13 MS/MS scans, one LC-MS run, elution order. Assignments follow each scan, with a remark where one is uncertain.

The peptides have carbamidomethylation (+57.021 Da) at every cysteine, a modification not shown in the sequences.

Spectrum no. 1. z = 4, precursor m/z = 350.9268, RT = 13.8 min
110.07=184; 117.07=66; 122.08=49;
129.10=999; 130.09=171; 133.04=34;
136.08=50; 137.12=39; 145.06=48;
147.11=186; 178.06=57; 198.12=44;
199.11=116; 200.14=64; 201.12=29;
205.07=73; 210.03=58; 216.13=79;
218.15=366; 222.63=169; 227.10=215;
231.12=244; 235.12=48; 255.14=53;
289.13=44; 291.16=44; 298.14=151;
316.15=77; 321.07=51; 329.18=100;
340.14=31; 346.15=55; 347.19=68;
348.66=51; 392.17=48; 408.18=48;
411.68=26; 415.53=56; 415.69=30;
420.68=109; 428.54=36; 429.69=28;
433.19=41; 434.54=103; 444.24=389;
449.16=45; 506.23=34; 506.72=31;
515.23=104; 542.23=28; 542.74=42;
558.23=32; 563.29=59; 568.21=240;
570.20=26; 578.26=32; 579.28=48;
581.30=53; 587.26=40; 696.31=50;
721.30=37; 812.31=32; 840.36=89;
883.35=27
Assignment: VGSKCCKHPEAK
Match confidence: 0.99
Bond coverage: 9 of 11
Protein match: Albumin (ALB, P02768)
Species: Homo sapiens
What each peak is: [(147.11, "y1+"), (218.15, "y2+"), (347.19, "y3+"), (444.24, "y4+"), (222.63, "y4++"), (581.30, "y5+"), (291.16, "y5++"), (515.23, "y8++"), (579.28, "y9++"), (415.53, "y10+++"), (434.54, "y11+++"), (130.09, "y1-NH3+"), (200.14, "y2-H2O+"), (201.12, "y2-NH3+"), (329.18, "y3-H2O+"), (563.29, "y5-H2O+"), (506.23, "y8-H2O++"), (506.72, "y8-NH3++"), (129.10, "a2+"), (216.13, "a3+"), (117.07, "GS-CO internal"), (145.06, "GS internal"), (199.11, "PE-CO internal"), (227.10, "PE internal"), (235.12, "HP internal"), (289.13, "KC internal"), (298.14, "PEA internal"), (321.07, "CC internal"), (433.19, "GSKC internal"), (449.16, "KCC internal"), (110.07, "imm H"), (133.04, "imm C(cam)")]

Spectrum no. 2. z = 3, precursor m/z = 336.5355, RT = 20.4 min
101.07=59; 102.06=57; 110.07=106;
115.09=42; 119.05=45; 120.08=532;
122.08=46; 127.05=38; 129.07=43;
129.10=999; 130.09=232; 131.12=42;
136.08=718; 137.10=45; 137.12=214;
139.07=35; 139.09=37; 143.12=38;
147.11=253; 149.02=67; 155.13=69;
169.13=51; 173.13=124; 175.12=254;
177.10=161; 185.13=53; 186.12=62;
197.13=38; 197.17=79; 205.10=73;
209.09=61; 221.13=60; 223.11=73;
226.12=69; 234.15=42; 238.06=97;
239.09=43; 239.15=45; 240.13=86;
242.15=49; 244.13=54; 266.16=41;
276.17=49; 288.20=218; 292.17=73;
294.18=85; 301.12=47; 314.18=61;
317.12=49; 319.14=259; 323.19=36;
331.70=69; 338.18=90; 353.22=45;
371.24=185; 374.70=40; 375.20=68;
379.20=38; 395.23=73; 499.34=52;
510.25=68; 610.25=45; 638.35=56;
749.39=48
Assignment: KIQKDTFK
Match confidence: 0.99
Bond coverage: 5 of 7
Protein match: Asporin (ASPN, Q9BXN1)
Species: Homo sapiens
What each peak is: [(147.11, "y1+"), (294.18, "y2+"), (395.23, "y3+"), (510.25, "y4+"), (638.35, "y5+"), (129.10, "y1-H2O+"), (130.09, "y1-NH3+"), (276.17, "y2-H2O+"), (749.39, "y6-NH3+"), (374.70, "y6-H2O++"), (375.20, "y6-NH3++"), (353.22, "b3-NH3+"), (101.07, "imm Q"), (120.08, "imm F")]

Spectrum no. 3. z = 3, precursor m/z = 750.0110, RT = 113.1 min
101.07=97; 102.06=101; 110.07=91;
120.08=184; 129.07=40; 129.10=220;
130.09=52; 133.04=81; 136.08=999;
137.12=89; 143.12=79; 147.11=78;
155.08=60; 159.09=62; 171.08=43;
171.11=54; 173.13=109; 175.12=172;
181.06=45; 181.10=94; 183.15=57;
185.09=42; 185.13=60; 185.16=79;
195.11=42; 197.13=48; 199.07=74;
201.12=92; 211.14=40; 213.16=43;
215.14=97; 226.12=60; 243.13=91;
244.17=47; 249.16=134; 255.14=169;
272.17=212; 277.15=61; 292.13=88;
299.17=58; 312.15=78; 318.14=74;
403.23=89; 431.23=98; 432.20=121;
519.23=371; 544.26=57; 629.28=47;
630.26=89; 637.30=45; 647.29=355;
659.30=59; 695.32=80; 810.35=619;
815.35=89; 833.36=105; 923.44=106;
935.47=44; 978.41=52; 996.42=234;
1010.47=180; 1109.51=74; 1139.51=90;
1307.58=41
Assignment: KNSN[Deamidated]VDSSYLESLYQSCPR
Match confidence: 0.70
Other candidates: KN[Deamidated]SNVDSSYLESLYQSCPR (0.25)
The peaks do not settle the modification site.
Protein match: Zinc finger CCCH-type antiviral protein 1 (ZC3HAV1, Q7Z2W4)
Species: Homo sapiens
What each peak is, taking the likeliest candidate: [(175.12, "y1+"), (272.17, "y2+"), (432.20, "y3+"), (519.23, "y4+"), (647.29, "y5+"), (810.35, "y6+"), (923.44, "y7+"), (1010.47, "y8+"), (1139.51, "y9+"), (659.30, "b6+"), (833.36, "b8+"), (996.42, "b9+"), (1109.51, "b10+"), (255.14, "y2-NH3+"), (629.28, "y5-H2O+"), (630.26, "y5-NH3+"), (226.12, "b2-NH3+"), (815.35, "b8-H2O+"), (978.41, "b9-H2O+"), (1307.58, "b12-H2O+"), (173.13, "SL-CO internal"), (201.12, "SL internal"), (215.14, "LE-CO internal"), (243.13, "LE internal"), (249.16, "YL-CO internal"), (277.15, "YL internal"), (292.13, "YQ internal"), (101.07, "imm Q"), (102.06, "imm E"), (133.04, "imm C(cam)"), (136.08, "imm Y")]

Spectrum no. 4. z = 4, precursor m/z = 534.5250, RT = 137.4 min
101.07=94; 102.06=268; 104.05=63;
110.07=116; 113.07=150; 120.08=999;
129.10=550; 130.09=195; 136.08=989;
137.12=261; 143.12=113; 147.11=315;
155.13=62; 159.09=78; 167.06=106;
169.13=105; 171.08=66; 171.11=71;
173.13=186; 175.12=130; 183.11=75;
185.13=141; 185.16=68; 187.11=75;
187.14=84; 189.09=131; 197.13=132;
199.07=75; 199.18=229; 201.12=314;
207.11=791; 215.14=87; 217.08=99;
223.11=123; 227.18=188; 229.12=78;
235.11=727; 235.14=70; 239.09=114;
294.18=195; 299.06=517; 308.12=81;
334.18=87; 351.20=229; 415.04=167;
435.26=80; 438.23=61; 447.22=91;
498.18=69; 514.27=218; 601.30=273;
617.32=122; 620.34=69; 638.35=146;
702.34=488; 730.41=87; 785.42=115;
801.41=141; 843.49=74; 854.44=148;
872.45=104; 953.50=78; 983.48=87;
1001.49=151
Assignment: AYVPPKDLSFSEVTSYGFK
Match confidence: 0.99
Bond coverage: 9 of 18
Protein match: Collagen alpha-1(XII) chain (COL12A1, Q99715)
Species: Homo sapiens
What each peak is: [(147.11, "y1+"), (294.18, "y2+"), (351.20, "y3+"), (514.27, "y4+"), (601.30, "y5+"), (702.34, "y6+"), (801.41, "y7+"), (235.11, "b2+"), (334.18, "b3+"), (129.10, "y1-H2O+"), (130.09, "y1-NH3+"), (953.50, "b9-H2O+"), (207.11, "a2+"), (169.13, "VP-CO internal"), (171.08, "TS-H2O internal"), (173.13, "LS-CO internal"), (183.11, "LS-H2O internal"), (189.09, "TS internal"), (197.13, "VP internal"), (199.07, "SE-H2O internal"), (201.12, "LS internal"), (217.08, "SE internal"), (229.12, "DL internal"), (308.12, "SYG internal"), (438.23, "PPKD internal"), (638.35, "PPKDLS internal"), (102.06, "imm E"), (120.08, "imm F"), (136.08, "imm Y")]

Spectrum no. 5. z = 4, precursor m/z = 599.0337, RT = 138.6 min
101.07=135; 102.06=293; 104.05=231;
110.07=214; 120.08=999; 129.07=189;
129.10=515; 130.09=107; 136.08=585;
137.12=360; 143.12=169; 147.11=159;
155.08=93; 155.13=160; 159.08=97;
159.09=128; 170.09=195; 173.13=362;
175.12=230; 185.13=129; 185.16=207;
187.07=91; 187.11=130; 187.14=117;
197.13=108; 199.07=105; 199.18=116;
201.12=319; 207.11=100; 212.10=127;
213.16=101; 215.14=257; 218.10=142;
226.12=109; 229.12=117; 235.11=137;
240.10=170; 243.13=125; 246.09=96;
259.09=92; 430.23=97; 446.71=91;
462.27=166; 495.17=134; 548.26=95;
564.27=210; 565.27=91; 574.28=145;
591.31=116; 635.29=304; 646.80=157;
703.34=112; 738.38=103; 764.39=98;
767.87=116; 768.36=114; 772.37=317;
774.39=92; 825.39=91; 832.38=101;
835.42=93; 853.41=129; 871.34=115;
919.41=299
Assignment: QQSGSELEELMNKFHSMNQR
Match confidence: 0.90
Bond coverage: 8 of 19
Protein match: Epidermal growth factor receptor kinase substrate 8-like protein 2 (EPS8L2, Q9H6S3)
Species: Homo sapiens
What each peak is: [(175.12, "y1+"), (548.26, "y4+"), (635.29, "y5+"), (919.41, "y7+"), (646.80, "y10++"), (703.34, "y11++"), (767.87, "y12++"), (832.38, "y13++"), (240.10, "b2-NH3+"), (101.07, "a1+"), (102.06, "imm E"), (104.05, "imm M"), (110.07, "imm H"), (120.08, "imm F")]

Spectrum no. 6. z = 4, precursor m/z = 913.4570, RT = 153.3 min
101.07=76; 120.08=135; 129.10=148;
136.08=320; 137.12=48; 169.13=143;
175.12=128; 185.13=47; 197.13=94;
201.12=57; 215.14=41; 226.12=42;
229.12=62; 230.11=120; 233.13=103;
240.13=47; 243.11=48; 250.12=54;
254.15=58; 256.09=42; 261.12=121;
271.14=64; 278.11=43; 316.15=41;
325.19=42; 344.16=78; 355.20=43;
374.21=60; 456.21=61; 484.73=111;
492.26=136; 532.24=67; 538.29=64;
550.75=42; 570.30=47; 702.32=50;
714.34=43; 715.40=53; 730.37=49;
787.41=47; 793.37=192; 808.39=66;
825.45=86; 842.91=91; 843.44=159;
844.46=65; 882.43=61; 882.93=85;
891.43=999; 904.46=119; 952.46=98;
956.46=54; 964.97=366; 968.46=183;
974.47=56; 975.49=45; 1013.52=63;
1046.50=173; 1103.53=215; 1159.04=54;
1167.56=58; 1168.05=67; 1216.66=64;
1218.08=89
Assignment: LN[Deamidated]SASLKQPYITQNYFPVGTVVEYECRPGYR
Match confidence: 0.99
Bond coverage: 16 of 30
Protein match: Complement decay-accelerating factor (CD55, P08174)
Species: Homo sapiens
What each peak is: [(175.12, "y1+"), (492.26, "y4+"), (808.39, "y6+"), (550.75, "y8++"), (714.34, "y11++"), (793.37, "y13++"), (842.91, "y14++"), (891.43, "y15++"), (964.97, "y16++"), (1046.50, "y17++"), (1103.53, "y18++"), (1167.56, "y19++"), (1218.08, "y20++"), (229.12, "b2+"), (316.15, "b3+"), (715.40, "b7+"), (1216.66, "b11+"), (882.43, "y15-H2O++"), (882.93, "y15-NH3++"), (956.46, "y16-NH3++"), (1159.04, "y19-NH3++"), (456.21, "b5-H2O+"), (825.45, "b8-H2O+"), (975.49, "b17-NH3++"), (201.12, "a2+"), (169.13, "PV-CO internal"), (197.13, "PV internal"), (215.14, "IT internal"), (226.12, "QP internal"), (230.11, "TQ internal"), (233.13, "PY-CO internal"), (243.11, "QN internal"), (250.12, "NY-CO internal"), (254.15, "PVG internal"), (261.12, "PY internal"), (278.11, "NY internal"), (344.16, "TQN internal"), (355.20, "PVGT internal"), (374.21, "PYI internal"), (101.07, "imm Q"), (120.08, "imm F"), (136.08, "imm Y")]

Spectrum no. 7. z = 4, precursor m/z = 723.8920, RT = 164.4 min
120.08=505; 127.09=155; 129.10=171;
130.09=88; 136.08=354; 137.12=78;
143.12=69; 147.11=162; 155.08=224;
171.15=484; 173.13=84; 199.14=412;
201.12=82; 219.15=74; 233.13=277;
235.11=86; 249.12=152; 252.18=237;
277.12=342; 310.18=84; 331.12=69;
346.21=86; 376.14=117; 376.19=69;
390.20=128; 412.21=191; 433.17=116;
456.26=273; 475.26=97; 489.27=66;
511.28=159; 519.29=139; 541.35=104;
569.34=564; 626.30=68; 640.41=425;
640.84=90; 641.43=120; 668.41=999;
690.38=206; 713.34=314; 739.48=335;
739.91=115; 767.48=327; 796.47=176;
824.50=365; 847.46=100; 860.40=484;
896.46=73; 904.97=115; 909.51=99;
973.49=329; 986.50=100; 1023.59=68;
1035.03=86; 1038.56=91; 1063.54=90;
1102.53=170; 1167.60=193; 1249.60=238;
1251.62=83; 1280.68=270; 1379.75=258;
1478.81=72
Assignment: RLGELVVGPYDNTVVLEELRAGTTYK
Match confidence: 0.99
Bond coverage: 16 of 25
Protein match: Collagen alpha-1(XII) chain (COL12A1, Q99715)
Species: Homo sapiens
What each peak is: [(147.11, "y1+"), (310.18, "y2+"), (909.51, "y8+"), (1038.56, "y9+"), (1167.60, "y10+"), (1280.68, "y11+"), (640.84, "y11++"), (1379.75, "y12+"), (690.38, "y12++"), (1478.81, "y13+"), (739.91, "y13++"), (847.46, "y15++"), (904.97, "y16++"), (986.50, "y17++"), (1035.03, "y18++"), (1063.54, "y19++"), (456.26, "b4+"), (569.34, "b5+"), (668.41, "b6+"), (767.48, "b7+"), (824.50, "b8+"), (129.10, "y1-H2O+"), (130.09, "y1-NH3+"), (390.20, "y7-NH3++"), (896.46, "y16-NH3++"), (252.18, "b2-H2O+"), (127.09, "b2-NH3++"), (541.35, "a5+"), (640.41, "a6+"), (739.48, "a7+"), (155.08, "GP internal"), (171.15, "VV-CO internal"), (173.13, "TV-CO internal"), (199.14, "VV internal"), (201.12, "TV internal"), (331.12, "DNT internal"), (433.17, "GPYD internal"), (136.08, "imm Y")]

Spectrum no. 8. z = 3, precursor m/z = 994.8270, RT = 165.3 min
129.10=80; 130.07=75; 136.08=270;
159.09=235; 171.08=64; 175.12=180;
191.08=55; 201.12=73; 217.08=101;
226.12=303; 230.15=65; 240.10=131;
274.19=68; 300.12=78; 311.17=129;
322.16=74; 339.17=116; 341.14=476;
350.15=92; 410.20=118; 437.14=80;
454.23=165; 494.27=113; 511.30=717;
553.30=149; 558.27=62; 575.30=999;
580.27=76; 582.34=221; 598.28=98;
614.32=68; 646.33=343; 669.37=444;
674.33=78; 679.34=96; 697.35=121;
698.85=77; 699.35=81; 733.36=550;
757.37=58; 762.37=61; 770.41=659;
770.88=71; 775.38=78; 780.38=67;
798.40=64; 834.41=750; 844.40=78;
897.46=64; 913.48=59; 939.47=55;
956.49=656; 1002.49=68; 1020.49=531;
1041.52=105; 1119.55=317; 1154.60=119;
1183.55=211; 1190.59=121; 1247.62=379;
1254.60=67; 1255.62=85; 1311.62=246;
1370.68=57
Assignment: GSPQDLVTKDITDTSIGAYWTSAPGM[Oxidation]VR
Match confidence: 0.99
Bond coverage: 16 of 27
Protein match: Collagen alpha-1(XII) chain (COL12A1, Q99715)
Species: Homo sapiens
What each peak is: [(175.12, "y1+"), (274.19, "y2+"), (575.30, "y5+"), (646.33, "y6+"), (733.36, "y7+"), (834.41, "y8+"), (1020.49, "y9+"), (1183.55, "y10+"), (1254.60, "y11+"), (1311.62, "y12+"), (598.28, "b6+"), (697.35, "b7+"), (798.40, "b8+"), (1041.52, "b10+"), (1154.60, "b11+"), (1370.68, "b13+"), (511.30, "y5-CH4SO+"), (558.27, "y5-NH3+"), (582.34, "y6-CH4SO+"), (669.37, "y7-CH4SO+"), (770.41, "y8-CH4SO+"), (956.49, "y9-CH4SO+"), (1119.55, "y10-CH4SO+"), (1190.59, "y11-CH4SO+"), (1247.62, "y12-CH4SO+"), (580.27, "b6-H2O+"), (679.34, "b7-H2O+"), (780.38, "b8-H2O+"), (770.88, "b15-H2O++"), (201.12, "VT internal"), (217.08, "TD internal"), (226.12, "PQ internal"), (230.15, "TK internal"), (322.16, "YW-CO internal"), (341.14, "PQD internal"), (350.15, "YW internal"), (454.23, "PQDL internal"), (553.30, "PQDLV internal"), (136.08, "imm Y"), (159.09, "imm W")]

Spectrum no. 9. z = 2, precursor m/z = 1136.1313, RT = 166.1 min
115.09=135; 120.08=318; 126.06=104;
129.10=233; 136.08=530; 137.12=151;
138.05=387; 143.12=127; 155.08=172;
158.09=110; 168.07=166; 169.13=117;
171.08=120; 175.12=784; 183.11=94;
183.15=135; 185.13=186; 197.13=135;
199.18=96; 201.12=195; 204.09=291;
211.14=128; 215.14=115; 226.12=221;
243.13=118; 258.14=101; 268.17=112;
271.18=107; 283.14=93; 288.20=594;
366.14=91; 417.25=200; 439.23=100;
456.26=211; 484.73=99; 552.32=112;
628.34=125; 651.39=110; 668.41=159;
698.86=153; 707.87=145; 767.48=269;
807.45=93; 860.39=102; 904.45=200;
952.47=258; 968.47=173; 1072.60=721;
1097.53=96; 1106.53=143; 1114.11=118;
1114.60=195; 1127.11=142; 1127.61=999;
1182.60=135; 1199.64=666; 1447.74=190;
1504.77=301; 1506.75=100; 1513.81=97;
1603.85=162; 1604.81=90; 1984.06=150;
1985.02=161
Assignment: RLGELVVGPYDNTVVLEELR
Match confidence: 0.99
Bond coverage: 10 of 19
Protein match: Collagen alpha-1(XII) chain (COL12A1, Q99715)
Species: Homo sapiens
What each peak is: [(175.12, "y1+"), (288.20, "y2+"), (417.25, "y3+"), (1072.60, "y9+"), (1447.74, "y12+"), (1504.77, "y13+"), (1603.85, "y14+"), (456.26, "b4+"), (668.41, "b6+"), (767.48, "b7+"), (1199.64, "b11+"), (707.87, "b13++"), (1513.81, "b14+"), (1984.06, "b18+"), (158.09, "y1-NH3+"), (271.18, "y2-NH3+"), (1985.02, "y18-NH3+"), (439.23, "b4-NH3+"), (552.32, "b5-NH3+"), (651.39, "b6-NH3+"), (1182.60, "b11-NH3+"), (698.86, "b13-H2O++"), (1127.11, "parent-H2O++"), (1127.61, "parent-NH3++"), (155.08, "GP internal"), (183.11, "TV-H2O internal"), (201.12, "TV internal"), (215.14, "EL-CO internal"), (243.13, "EL internal"), (136.08, "imm Y")]

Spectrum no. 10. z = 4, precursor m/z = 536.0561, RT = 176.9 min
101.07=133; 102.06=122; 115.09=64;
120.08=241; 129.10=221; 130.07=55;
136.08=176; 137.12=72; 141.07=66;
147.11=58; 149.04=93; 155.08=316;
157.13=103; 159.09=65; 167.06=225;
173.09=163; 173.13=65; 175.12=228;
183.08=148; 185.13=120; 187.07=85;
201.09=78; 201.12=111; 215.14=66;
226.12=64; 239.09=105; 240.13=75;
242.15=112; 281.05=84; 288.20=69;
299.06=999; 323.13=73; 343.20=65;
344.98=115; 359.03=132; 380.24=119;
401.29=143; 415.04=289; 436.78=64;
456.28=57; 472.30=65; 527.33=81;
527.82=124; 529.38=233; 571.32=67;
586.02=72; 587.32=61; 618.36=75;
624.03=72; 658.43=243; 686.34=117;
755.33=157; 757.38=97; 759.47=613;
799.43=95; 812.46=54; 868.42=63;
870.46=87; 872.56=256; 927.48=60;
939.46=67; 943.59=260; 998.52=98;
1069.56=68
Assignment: EAADTERLALQALTEKLLR
Match confidence: 0.99
Bond coverage: 10 of 18
Protein match: Cytoskeleton-associated protein 4 (CKAP4, Q07065)
Species: Homo sapiens
What each peak is: [(175.12, "y1+"), (288.20, "y2+"), (401.29, "y3+"), (529.38, "y4+"), (658.43, "y5+"), (759.47, "y6+"), (380.24, "y6++"), (872.56, "y7+"), (436.78, "y7++"), (943.59, "y8+"), (472.30, "y8++"), (624.03, "y16+++"), (201.09, "b2+"), (527.33, "y9-H2O++"), (527.82, "y9-NH3++"), (183.08, "b2-H2O+"), (755.33, "b7-H2O+"), (868.42, "b8-H2O+"), (939.46, "b9-H2O+"), (102.06, "a1+"), (173.09, "a2+"), (101.07, "imm Q")]

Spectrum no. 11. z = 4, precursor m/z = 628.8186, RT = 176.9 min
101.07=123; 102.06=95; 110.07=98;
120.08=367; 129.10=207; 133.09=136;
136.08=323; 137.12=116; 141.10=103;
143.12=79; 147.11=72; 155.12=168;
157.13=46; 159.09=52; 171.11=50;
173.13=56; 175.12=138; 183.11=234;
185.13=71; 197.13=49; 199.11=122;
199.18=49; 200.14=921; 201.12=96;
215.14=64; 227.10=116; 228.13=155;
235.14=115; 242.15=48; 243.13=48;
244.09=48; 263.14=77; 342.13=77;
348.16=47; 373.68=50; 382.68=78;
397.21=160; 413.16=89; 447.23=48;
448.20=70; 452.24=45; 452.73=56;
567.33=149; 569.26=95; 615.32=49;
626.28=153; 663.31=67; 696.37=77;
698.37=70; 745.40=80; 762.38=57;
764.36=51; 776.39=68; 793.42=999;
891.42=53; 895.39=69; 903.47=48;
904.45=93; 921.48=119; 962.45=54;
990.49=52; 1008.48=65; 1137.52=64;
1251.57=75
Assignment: NLPEDAIHTMIENLQPETKYR
Match confidence: 0.90
Bond coverage: 7 of 20
Protein match: Collagen alpha-1(XII) chain (COL12A1, Q99715)
Species: Homo sapiens
What each peak is: [(175.12, "y1+"), (567.33, "y4+"), (696.37, "y5+"), (793.42, "y6+"), (397.21, "y6++"), (921.48, "y7+"), (762.38, "y19+++"), (228.13, "b2+"), (569.26, "b5+"), (776.39, "y6-NH3+"), (903.47, "y7-H2O+"), (904.45, "y7-NH3+"), (452.24, "y7-H2O++"), (452.73, "y7-NH3++"), (200.14, "a2+"), (157.13, "AI-CO internal"), (185.13, "AI internal"), (199.11, "PE-CO internal"), (215.14, "IE-CO internal"), (227.10, "PE internal"), (242.15, "LQ internal"), (243.13, "IE internal"), (244.09, "EN internal"), (342.13, "PED internal"), (413.16, "PEDA internal"), (663.31, "PEDAIH internal"), (101.07, "imm Q"), (102.06, "imm E"), (110.07, "imm H"), (136.08, "imm Y")]

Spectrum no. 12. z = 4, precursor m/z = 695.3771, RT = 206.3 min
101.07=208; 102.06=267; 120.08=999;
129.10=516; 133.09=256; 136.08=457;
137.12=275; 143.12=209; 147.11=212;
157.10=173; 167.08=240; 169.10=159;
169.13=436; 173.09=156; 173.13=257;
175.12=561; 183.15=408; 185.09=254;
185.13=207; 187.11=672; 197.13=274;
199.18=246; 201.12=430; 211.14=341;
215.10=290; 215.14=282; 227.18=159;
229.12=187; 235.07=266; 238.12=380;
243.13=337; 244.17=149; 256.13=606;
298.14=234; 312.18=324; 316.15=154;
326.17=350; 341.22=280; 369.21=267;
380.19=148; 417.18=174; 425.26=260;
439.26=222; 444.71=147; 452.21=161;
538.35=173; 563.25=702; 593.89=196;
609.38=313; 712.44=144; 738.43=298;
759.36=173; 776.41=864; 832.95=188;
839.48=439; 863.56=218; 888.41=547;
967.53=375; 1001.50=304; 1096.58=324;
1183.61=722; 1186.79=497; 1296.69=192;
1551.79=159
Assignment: M[Oxidation]SSLQPVELLLPSALSEQTEALIHR
Match confidence: 0.99
Bond coverage: 18 of 24
Protein match: DNA mismatch repair protein Msh3 (MSH3, P20585)
Species: Homo sapiens
What each peak is: [(175.12, "y1+"), (312.18, "y2+"), (425.26, "y3+"), (538.35, "y4+"), (609.38, "y5+"), (738.43, "y6+"), (839.48, "y7+"), (967.53, "y8+"), (1096.58, "y9+"), (1183.61, "y10+"), (1296.69, "y11+"), (1551.79, "y14+"), (776.41, "y14++"), (832.95, "y15++"), (235.07, "b2+"), (563.25, "b5+"), (759.36, "b7+"), (888.41, "b8+"), (1001.50, "b9+"), (417.18, "b4-H2O+"), (238.12, "PSA-H2O internal"), (256.13, "PSA internal"), (326.17, "PVE internal"), (369.21, "LPSA internal"), (439.26, "PVEL internal"), (101.07, "imm Q"), (102.06, "imm E")]

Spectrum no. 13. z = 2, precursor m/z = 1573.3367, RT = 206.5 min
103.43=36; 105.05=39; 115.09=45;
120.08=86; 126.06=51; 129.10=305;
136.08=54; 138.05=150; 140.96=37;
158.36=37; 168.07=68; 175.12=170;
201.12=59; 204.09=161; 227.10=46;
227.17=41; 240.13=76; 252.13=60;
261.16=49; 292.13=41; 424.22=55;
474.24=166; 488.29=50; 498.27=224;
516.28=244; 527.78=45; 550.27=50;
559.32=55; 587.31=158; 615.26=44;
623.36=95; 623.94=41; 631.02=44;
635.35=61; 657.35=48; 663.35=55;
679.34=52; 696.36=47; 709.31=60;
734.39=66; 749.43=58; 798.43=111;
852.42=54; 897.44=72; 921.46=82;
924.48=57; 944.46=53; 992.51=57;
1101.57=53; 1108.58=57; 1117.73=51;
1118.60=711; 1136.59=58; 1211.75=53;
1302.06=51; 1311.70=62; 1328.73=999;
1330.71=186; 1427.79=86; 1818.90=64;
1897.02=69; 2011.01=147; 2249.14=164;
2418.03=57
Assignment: [Gln->pyro-Glu]-QYKLFYAPAAGGPEELVPIPGNTNYAILR
Match confidence: 0.90
Bond coverage: 9 of 28
Protein match: Collagen alpha-1(XII) chain (COL12A1, Q99715)
Species: Homo sapiens
What each peak is: [(175.12, "y1+"), (749.43, "y6+"), (1118.60, "y10+"), (1328.73, "y12+"), (1427.79, "y13+"), (516.28, "b4+"), (663.35, "b5+"), (897.44, "b7+"), (1136.59, "b10+"), (1101.57, "y10-NH3+"), (1311.70, "y12-NH3+"), (498.27, "b4-H2O+"), (2011.01, "b19-NH3+"), (488.29, "a4+"), (635.35, "a5+"), (1108.58, "a10+"), (227.10, "PE internal"), (227.17, "IL internal"), (240.13, "APA internal"), (261.16, "LF internal"), (424.22, "LFY internal"), (120.08, "imm F"), (136.08, "imm Y")]

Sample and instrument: The sample was taken from Homo sapiens. Experimental condition: material: breast tumour tissue (FFPE) spiked with super-SILAC mix. Protein digestion was performed with trypsin. Peptides were fragmented with HCD.